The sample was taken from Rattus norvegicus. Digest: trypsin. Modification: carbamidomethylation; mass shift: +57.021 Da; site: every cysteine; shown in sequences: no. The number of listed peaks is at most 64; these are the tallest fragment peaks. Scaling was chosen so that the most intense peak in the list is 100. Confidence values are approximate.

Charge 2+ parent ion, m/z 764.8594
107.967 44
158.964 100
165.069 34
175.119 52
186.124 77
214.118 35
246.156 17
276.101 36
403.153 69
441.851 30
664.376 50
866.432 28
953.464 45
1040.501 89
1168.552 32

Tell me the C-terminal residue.
That is arginine (R).

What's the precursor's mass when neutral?
Subtract 1.00728 from the m/z and multiply the result by 2: 1527.704 Da.

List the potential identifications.
#1 NVM(ox)QSSSDAAYLAR [0.99]

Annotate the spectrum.
y1 at 175.119; y2 at 246.156; y6 at 664.376; y8 at 866.432; y9 at 953.464; y10 at 1040.501; y11 at 1168.552; b2 at 214.118; a2 at 186.124; M(ox)Q internal at 276.101

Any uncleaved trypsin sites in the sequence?
No.

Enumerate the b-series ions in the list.
b2.

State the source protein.
3-ketoacyl-CoA thiolase, mitochondrial (Acaa2, P13437), residues 58 to 71.